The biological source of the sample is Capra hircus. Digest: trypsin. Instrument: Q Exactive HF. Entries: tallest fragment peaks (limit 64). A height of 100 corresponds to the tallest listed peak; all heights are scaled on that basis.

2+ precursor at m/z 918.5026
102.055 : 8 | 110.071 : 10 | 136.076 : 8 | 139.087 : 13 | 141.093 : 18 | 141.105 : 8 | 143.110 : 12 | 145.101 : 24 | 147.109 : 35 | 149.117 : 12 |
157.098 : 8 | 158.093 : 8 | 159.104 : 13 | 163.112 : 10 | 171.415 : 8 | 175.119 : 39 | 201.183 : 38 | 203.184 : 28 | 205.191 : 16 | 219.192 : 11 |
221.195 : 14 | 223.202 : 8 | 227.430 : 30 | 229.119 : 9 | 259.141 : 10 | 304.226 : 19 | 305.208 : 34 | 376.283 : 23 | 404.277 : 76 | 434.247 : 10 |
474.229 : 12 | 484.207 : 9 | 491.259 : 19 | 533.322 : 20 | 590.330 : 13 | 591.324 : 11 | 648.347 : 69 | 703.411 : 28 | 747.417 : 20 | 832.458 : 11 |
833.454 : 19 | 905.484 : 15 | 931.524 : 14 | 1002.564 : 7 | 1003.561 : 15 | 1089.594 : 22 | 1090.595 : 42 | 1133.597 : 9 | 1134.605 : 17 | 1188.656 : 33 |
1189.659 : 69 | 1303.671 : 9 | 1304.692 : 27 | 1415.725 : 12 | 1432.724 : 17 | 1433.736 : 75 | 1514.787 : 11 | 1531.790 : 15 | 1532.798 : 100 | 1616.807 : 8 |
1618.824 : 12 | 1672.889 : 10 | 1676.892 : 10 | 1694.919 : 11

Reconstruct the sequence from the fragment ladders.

The precursor ion at m/z 918.5026 carries charge 2+, so its neutral mass is 1834.991 Da.

Stepping through the y ions from the C-terminus, beginning from water plus a proton (19.018):
y1 175.119: +156.101 = R
y? 491.259: +316.140 = a gap that could be C(+57.02) + R
y? 590.330: +99.071 = V
y? 703.411: +113.081 = L/I
y? 832.458: +129.047 = E
y? 931.524: +99.066 = V
y? 1002.564: +71.040 = A
y? 1089.594: +87.030 = S
y? 1188.656: +99.062 = V
y? 1303.671: +115.015 = D
y? 1432.724: +129.053 = E
The whole peptide (MH+) lies 403.27 above the last y ion, matching V with the terminal +304.21

b series, reading in from the N-terminus, initial value a proton (1.007):
b1 404.277: +403.270 = V with the terminal +304.21
b2 533.322: +129.045 = E
b3 648.347: +115.025 = D
b4 747.417: +99.070 = V
b6 905.484: +158.067 = a gap that could be A + S, or G + T
b8 1133.597: +228.113 = a gap that could be D + L/I, or E + V, or M + P

From these steps alone: (+304.21)-VEDVSAVELV[316.140]R. Any L could be I.

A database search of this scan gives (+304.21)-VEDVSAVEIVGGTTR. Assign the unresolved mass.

316.140 = GGTT (calculated 316.138)
Total: 1834.994 Da calculated, 1834.991 Da from the precursor.

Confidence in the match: 99%
Peak identities: {"y1": 175.119, "y5": 491.259, "y6": 590.330, "y7": 703.411, "y8": 832.458, "y9": 931.524, "y10": 1002.564, "y11": 1089.594, "y12": 1188.656, "y13": 1303.671, "y14": 1432.724, "b1": 404.277, "b2": 533.322, "b3": 648.347, "b4": 747.417, "b6": 905.484, "b8": 1133.597, "y1-NH3": 158.093, "y2-NH3": 259.141, "y5-NH3": 474.229, "y14-NH3": 1415.725, "a1": 376.283, "E immonium": 102.055}